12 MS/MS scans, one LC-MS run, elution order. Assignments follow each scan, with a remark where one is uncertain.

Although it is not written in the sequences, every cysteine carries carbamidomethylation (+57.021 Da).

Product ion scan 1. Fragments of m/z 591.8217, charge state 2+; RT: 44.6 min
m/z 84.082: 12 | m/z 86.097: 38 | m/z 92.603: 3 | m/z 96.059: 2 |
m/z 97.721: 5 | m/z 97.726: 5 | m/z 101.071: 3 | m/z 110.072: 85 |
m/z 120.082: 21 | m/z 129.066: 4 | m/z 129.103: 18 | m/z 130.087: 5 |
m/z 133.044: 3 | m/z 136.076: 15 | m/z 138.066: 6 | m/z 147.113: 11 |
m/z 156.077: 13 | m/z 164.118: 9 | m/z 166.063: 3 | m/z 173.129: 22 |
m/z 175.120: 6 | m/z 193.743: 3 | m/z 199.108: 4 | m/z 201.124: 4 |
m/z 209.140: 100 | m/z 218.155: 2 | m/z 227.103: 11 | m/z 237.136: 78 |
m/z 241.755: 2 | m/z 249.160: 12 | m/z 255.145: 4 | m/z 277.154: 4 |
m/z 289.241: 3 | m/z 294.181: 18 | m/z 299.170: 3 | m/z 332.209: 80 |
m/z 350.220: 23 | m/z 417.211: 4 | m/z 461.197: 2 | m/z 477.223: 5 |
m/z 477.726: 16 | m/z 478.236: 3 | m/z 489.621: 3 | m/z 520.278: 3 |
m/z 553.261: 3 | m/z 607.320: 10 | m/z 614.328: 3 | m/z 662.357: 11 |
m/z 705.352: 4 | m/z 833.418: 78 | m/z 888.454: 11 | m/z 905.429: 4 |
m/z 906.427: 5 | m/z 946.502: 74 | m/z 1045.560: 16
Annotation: 209.140 a2; 110.072 H immonium; 332.209 b3-H2O; 237.136 b2; 833.418 y7; 946.502 y8; 86.097 L/I immonium; 350.220 b3; 136.076 Y immonium; 227.103 PE internal; 607.320 y5; 175.120 y1; 199.108 TP internal; 417.211 y7^2; 255.145 y2-NH3
Peptide: HVLPEAYTPR 99%
Modifications: none
Bonds covered: 4 of 9
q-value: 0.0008
Precursor neutral mass: 1181.629 Da
Order not fixed by the main ion series: H1-V2, P4-E5, A6-P9

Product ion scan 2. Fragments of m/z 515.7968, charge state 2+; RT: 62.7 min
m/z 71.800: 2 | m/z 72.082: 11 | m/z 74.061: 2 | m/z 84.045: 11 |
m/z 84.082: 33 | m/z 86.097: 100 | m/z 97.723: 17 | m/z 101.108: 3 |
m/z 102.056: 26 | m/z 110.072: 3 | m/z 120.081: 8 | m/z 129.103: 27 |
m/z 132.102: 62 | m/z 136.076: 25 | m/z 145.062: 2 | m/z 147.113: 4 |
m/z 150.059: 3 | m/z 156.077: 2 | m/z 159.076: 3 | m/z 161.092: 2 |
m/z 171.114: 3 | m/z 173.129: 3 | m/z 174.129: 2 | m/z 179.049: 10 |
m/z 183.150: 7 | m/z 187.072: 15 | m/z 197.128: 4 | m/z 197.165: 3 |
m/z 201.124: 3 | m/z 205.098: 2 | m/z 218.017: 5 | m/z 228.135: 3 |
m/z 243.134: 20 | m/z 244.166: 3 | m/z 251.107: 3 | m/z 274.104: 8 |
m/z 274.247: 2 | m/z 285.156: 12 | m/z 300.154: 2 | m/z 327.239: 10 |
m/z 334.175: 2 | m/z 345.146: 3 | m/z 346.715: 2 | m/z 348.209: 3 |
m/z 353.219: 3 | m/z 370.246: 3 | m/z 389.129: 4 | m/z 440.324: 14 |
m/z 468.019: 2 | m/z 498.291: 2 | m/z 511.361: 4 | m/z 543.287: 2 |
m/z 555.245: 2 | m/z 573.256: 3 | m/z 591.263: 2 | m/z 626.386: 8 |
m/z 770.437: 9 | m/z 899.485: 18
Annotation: 86.097 L/I immonium; 132.102 y1; 84.082 K-NH3 immonium; 102.056 E immonium; 243.134 y2-H2O; 899.485 b9; 187.072 AD internal; 440.324 b4; 84.045 E-H2O immonium; 72.082 V immonium; 327.239 b3; 770.437 b8; 626.386 b6; 274.104 ADS internal; 389.129 DSGE internal; 511.361 b5; 573.256 y6-H2O; 348.209 b7-H2O^2; 159.076 AD-CO internal; 101.108 a1; 591.263 y6; 300.154 y3-H2O; 145.062 SG internal
Peptide: KVVIADSGEL 99%
Modifications: none
Bonds covered: 6 of 9
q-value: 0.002
Precursor neutral mass: 1029.579 Da
Order not fixed by the main ion series: K1-V3, S7-G8

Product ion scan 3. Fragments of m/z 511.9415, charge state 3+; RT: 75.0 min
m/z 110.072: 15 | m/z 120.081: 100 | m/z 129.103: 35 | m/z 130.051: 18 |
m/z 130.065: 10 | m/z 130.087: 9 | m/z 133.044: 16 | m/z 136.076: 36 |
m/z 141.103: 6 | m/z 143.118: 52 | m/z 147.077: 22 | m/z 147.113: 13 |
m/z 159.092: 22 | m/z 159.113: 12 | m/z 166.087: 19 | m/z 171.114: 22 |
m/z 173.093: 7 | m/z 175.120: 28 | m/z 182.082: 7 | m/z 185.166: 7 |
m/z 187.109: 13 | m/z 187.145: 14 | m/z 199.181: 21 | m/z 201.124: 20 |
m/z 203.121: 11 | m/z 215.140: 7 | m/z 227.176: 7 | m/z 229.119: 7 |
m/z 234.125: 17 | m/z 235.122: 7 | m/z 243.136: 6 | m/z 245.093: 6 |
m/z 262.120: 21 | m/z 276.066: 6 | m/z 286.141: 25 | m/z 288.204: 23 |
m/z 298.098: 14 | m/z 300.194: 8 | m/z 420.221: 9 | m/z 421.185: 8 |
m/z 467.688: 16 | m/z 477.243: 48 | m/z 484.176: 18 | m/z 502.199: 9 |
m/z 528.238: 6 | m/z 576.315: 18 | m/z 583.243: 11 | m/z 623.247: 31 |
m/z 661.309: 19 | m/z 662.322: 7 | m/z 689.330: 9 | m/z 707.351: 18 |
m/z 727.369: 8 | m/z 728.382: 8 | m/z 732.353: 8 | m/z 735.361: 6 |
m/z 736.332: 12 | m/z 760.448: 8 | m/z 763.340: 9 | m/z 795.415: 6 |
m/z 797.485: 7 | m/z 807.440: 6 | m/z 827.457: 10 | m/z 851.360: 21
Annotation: 477.243 y5; 175.120 y1; 707.351 y7; 576.315 y6; 827.457 b7; 420.221 y4; 728.382 b6; 235.122 b4-NH3^2
Peptide: EKIDEIVMVGGSTR 85%
Modifications: none
Bonds covered: 6 of 13
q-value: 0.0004
Precursor neutral mass: 1532.803 Da
Order not fixed by the main ion series: E1-I6, G11-T13

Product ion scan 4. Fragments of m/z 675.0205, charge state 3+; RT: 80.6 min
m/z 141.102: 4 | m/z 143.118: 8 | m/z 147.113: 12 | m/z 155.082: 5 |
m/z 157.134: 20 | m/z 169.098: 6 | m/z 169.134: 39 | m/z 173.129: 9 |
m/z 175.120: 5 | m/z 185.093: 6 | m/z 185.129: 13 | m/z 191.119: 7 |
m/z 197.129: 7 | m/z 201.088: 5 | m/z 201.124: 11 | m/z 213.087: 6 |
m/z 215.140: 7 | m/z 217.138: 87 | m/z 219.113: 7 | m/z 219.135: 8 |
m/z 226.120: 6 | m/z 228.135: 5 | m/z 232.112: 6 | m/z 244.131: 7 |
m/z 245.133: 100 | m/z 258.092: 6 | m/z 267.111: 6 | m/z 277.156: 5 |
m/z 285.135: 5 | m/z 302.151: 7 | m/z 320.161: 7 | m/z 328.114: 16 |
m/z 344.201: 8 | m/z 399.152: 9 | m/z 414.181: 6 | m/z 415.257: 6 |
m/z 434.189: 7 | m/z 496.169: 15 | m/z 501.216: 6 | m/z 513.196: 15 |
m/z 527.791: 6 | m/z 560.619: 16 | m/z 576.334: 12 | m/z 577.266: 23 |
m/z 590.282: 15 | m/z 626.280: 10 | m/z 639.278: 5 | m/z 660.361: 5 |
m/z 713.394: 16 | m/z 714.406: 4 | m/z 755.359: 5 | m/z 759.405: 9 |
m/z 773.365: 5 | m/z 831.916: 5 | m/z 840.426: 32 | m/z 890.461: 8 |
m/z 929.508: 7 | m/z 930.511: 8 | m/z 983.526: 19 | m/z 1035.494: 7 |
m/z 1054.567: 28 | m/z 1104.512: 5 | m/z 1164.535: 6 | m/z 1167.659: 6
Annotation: 245.133 b2; 217.138 a2; 169.134 VP-CO internal; 840.426 y17^2; 1054.567 y11; 157.134 IA-CO internal; 983.526 y10; 560.619 y17^3; 328.114 PDD internal; 713.394 y7; 513.196 PDDAN internal; 185.129 IA internal; 147.113 y1; 576.334 y6; 626.280 PDDANI internal; 399.152 PDDA internal; 344.201 b3; 215.140 TL internal; 197.129 VP internal; 185.093 PD-CO internal; 1167.659 y12; 213.087 PD internal; 527.791 y11^2; 831.916 y17-NH3^2; 228.135 NI internal
Peptide: IMVPDDANIAGNVHGGTTLK 90%
Modifications: none
Bonds covered: 8 of 19
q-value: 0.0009
Precursor neutral mass: 2022.040 Da
Order not fixed by the main ion series: I1-M2, P4-N8, G11-V13, G15-L19

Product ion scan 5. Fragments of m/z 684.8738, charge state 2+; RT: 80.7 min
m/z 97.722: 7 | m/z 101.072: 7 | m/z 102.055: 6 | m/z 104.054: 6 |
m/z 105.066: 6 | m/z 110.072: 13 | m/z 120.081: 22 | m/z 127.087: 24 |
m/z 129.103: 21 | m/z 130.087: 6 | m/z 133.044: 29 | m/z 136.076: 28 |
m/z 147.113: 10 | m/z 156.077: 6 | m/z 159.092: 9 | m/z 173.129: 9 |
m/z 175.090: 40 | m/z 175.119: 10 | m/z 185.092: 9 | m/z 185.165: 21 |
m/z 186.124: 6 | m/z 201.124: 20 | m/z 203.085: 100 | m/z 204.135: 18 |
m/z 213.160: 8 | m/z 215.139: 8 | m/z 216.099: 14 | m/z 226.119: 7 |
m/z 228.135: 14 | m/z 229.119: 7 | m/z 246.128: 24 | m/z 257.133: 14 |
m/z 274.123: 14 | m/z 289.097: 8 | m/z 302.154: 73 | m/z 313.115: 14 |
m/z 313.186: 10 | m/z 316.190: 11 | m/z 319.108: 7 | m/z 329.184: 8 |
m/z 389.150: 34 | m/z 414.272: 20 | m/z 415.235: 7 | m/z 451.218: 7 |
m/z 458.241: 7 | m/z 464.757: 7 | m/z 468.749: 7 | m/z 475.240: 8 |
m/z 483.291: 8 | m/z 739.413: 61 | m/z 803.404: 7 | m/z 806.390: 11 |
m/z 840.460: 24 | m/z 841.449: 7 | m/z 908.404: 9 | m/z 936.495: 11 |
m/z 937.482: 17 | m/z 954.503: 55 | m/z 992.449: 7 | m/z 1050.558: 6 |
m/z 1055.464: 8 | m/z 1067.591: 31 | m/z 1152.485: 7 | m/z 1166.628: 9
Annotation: 203.085 b2; 302.154 b3; 739.413 y7; 954.503 y9; 175.090 a2; 1067.591 y10; 840.460 y8; 129.103 y1-H2O; 185.165 VI-CO internal; 414.272 y4; 204.135 y2; 937.482 y9-NH3; 228.135 IN internal; 216.099 NT internal; 936.495 y9-H2O; 147.113 y1; 329.184 INT internal; 213.160 VI internal; 458.241 MVIN internal; 415.235 b4; 468.749 y9-H2O^2; 186.124 y2-H2O; 104.054 M immonium; 1050.558 y10-NH3; 130.087 y1-NH3
Peptide: AMVINTPNNPLGK 99%
Modifications: none
Bonds covered: 8 of 12
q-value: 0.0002
Precursor neutral mass: 1367.733 Da
Order not fixed by the main ion series: A1-M2, P7-N9, P10-L11

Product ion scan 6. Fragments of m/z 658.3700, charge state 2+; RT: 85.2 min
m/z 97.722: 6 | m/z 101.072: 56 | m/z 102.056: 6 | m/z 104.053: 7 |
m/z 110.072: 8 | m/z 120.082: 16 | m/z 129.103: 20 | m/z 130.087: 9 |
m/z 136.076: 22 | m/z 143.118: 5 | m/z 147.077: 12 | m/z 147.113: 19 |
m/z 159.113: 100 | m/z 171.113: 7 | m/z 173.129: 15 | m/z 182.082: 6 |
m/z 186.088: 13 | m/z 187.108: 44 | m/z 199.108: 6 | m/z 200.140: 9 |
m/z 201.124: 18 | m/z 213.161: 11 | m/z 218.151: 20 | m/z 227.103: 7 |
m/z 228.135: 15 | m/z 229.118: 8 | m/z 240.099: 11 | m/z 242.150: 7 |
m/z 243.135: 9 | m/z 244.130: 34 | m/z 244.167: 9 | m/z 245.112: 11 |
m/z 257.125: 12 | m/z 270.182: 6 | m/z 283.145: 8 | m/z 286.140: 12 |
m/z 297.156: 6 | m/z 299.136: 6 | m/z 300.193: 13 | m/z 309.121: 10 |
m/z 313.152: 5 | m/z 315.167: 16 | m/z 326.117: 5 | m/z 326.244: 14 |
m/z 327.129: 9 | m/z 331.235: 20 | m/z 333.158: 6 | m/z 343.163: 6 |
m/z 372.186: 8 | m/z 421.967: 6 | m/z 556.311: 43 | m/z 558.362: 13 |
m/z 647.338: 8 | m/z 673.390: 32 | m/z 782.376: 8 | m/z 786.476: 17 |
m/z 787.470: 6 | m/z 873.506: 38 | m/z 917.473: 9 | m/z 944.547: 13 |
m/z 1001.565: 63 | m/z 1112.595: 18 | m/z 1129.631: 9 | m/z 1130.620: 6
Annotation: 159.113 a2; 1001.565 y10; 101.072 Q immonium; 187.108 b2; 556.311 y11-H2O^2; 873.506 y8; 673.390 y6; 129.103 y1-H2O; 218.151 y2; 331.235 y3; 147.113 y1; 201.124 y2-NH3; 1112.595 y11-NH3; 786.476 y7; 315.167 b3; 228.135 VQ internal; 186.088 QG internal; 944.547 y9; 558.362 y5; 257.125 QGA internal; 200.140 y2-H2O; 1129.631 y11; 130.087 y1-NH3; 229.118 LD internal; 372.186 b4; 297.156 b3-H2O; 343.163 LDN internal
Peptide: SVQGASLDNILAK 99%
Modifications: none
Bonds covered: 10 of 12
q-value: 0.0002
Precursor neutral mass: 1314.725 Da
Order not fixed by the main ion series: S1-V2, N9-I10

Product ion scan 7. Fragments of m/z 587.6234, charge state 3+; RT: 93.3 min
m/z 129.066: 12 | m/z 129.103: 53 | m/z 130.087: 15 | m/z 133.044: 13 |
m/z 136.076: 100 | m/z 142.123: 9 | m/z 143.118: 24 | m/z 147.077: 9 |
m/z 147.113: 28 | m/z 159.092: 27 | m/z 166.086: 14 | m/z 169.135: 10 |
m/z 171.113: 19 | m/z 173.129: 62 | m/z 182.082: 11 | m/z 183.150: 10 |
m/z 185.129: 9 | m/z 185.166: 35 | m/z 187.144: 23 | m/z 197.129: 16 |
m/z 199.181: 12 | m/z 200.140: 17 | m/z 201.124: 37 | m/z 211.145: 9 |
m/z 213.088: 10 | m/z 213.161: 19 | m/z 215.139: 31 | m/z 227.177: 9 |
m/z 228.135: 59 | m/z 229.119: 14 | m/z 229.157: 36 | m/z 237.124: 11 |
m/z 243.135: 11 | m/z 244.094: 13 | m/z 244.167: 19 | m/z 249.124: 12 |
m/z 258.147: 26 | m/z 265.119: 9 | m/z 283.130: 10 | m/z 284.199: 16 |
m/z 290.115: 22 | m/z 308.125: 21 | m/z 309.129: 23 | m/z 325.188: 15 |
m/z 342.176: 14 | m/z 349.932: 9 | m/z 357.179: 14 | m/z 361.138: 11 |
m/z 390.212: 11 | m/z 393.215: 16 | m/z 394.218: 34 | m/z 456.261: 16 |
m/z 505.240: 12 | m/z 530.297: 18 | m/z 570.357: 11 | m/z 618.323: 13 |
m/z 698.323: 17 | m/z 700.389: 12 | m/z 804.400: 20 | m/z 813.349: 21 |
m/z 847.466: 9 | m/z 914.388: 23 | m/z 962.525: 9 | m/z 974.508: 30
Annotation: none
Peptide: not identified
Precursor neutral mass: 1759.848 Da

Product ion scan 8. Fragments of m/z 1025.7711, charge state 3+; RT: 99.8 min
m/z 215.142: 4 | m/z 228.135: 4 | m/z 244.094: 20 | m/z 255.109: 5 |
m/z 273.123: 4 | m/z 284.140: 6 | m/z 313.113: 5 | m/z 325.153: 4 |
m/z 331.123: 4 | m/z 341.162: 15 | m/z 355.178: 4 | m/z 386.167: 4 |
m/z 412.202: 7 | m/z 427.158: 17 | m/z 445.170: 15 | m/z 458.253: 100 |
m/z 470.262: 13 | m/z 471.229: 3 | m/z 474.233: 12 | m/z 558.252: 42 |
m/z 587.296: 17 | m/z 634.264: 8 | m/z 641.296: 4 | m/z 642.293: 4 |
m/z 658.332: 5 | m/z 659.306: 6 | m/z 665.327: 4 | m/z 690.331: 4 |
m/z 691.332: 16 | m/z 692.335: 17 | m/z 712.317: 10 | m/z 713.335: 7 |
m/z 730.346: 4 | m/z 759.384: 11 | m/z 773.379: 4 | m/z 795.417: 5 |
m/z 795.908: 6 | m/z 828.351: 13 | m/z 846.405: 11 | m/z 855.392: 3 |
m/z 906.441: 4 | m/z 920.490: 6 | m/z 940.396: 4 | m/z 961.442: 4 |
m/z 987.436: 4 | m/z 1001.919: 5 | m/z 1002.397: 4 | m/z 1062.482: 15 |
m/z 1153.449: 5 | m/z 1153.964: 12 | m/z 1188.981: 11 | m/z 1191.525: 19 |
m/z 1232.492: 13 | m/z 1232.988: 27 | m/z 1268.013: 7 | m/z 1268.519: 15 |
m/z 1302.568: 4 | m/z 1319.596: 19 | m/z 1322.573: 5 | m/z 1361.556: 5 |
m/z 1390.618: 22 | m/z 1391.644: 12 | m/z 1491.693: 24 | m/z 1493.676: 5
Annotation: 1232.988 y21^2 M+1; 1268.519 y11-H2O; 1232.492 y21^2; 828.351 y7; 474.233 y4; 1188.981 y20^2; 634.264 y5; 1268.013 y22^2; 1153.449 y19^2; 1001.919 y16^2; 386.167 y6^2; 273.123 y2-NH3
Peptide: SIGPWASAGMDNWCQQNCALGHCPSDR 90%
Modifications: only the fixed ones
Bonds covered: 9 of 26
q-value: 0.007
Precursor neutral mass: 3074.291 Da
Order not fixed by the main ion series: S1-W5, G9-D11, N12-L20, P24-R27

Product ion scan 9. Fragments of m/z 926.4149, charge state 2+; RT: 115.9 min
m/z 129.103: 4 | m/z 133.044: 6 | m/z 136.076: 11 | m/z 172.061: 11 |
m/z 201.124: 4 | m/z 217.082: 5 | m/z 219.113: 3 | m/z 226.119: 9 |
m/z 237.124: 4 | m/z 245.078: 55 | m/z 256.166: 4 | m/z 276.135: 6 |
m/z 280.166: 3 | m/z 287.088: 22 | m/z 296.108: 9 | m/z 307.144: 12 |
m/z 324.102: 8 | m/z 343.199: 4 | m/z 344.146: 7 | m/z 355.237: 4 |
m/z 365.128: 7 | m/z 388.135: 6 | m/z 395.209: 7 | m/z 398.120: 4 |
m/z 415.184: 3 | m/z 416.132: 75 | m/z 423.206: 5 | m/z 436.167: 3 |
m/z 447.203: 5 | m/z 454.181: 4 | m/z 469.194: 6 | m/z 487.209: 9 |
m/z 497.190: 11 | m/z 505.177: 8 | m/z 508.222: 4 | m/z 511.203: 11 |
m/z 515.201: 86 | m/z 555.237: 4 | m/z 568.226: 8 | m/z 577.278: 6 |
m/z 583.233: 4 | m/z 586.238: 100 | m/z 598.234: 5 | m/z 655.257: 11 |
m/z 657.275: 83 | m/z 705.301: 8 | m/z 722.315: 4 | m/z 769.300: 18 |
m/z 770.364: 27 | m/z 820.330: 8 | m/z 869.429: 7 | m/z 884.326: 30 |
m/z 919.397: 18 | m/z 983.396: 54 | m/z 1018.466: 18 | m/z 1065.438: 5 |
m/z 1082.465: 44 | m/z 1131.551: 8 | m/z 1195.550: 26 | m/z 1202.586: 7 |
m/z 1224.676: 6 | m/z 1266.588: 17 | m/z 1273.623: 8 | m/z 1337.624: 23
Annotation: 586.238 b5; 515.201 b4; 657.275 b6; 416.132 b3; 245.078 DE internal; 983.396 y9; 1082.465 y10; 884.326 y8; 770.364 b7; 1195.550 y11; 1337.624 y13; 287.088 b2; 769.300 y7; 919.397 y9-CH4SO; 1018.466 y10-CH4SO; 1266.588 y12; 307.144 y2; 172.061 b1; 655.257 y6; 511.203 y4; 497.190 b4-H2O; 487.209 a4; 820.330 y8-CH4SO; 1131.551 y11-CH4SO; 568.226 b5-H2O; 705.301 y7-CH4SO; 1273.623 y13-CH4SO; 869.429 b8; 344.146 DEV internal; 1202.586 y12-CH4SO; 133.044 C(cam) immonium; 388.135 a3; 598.234 y5; 1065.438 y10-NH3; 217.082 DE-CO internal; 447.203 y4-CH4SO; 256.166 AAL internal; 454.181 y3; 129.103 y1-H2O; 355.237 VAAL internal; 398.120 b3-H2O; 415.184 DEVA internal; 436.167 y3-H2O
Peptide: [Acetyl]-EDEVAALVVDNGSGM[Oxidation]CK 99%
Modifications: acetylation on the N-terminus and oxidation on M15
Bonds covered: 15 of 16
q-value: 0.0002
Precursor neutral mass: 1850.815 Da
Order not fixed by the main ion series: C16-K17

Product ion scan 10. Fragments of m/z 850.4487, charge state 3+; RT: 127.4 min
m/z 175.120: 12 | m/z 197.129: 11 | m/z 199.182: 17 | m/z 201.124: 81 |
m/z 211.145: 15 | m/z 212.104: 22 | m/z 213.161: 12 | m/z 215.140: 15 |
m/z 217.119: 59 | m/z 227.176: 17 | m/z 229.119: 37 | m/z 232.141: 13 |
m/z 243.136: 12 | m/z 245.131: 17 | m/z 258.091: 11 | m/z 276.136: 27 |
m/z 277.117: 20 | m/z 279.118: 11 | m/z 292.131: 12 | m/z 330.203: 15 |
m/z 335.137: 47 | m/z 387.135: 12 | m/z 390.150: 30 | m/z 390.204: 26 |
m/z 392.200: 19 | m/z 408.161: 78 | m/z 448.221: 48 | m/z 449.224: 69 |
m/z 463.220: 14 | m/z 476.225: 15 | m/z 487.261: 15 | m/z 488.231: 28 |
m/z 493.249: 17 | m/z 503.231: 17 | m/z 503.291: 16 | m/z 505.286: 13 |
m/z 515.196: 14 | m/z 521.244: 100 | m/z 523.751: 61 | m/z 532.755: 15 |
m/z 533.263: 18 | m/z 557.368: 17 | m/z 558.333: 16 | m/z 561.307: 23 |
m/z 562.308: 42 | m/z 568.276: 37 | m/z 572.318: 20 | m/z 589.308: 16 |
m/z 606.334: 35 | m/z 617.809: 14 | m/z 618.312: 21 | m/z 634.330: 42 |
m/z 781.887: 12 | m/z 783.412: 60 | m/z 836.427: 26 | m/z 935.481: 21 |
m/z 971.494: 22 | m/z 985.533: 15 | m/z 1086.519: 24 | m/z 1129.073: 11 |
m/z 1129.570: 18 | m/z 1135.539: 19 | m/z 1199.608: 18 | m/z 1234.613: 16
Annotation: none
Peptide: no peptide assigned
Precursor neutral mass: 2548.324 Da

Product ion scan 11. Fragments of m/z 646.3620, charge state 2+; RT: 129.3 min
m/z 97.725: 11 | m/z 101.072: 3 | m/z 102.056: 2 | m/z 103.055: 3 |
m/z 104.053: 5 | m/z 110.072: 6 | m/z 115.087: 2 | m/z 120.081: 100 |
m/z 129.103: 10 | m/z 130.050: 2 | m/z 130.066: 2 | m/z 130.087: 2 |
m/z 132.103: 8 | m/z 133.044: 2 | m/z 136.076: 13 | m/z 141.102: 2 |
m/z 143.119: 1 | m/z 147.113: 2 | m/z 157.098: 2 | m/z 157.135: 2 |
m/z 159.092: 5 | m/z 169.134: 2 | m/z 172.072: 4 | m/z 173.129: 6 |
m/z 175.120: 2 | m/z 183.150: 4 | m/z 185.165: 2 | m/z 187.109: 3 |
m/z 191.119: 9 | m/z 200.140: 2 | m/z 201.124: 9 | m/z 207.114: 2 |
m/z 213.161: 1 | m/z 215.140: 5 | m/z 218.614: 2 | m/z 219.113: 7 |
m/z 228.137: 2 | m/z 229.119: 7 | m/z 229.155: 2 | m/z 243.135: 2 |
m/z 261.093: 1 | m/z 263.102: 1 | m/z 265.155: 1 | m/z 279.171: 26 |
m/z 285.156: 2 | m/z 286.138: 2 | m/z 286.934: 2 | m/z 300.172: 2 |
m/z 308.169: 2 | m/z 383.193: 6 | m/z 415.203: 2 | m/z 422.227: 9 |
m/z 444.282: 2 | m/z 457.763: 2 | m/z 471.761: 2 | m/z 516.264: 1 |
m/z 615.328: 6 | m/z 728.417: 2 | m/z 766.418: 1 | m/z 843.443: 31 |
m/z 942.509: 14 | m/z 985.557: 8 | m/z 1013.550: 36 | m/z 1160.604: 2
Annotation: none
Peptide: none found
Precursor neutral mass: 1290.709 Da

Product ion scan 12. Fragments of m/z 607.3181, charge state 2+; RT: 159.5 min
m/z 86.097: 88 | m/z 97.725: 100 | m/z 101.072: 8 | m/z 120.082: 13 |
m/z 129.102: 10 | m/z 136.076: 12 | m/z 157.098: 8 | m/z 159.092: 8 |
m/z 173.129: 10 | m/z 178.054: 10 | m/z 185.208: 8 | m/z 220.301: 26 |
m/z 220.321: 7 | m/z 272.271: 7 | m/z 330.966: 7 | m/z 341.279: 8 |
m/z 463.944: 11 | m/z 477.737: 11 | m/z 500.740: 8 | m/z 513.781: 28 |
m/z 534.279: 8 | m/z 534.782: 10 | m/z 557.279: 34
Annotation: none
Peptide: not identified
Precursor neutral mass: 1212.622 Da

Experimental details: Species of origin: Nematostella vectensis. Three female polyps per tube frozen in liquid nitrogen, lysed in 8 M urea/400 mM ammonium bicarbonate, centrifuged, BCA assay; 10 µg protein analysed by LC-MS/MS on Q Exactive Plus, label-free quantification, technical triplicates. Recorded for this sample: material: whole polyps (3 females pooled); strain: North Carolina population; treatment: control (20 °C, normal conditions). The proteins had been digested by trypsin. The spectra were recorded with HCD fragmentation.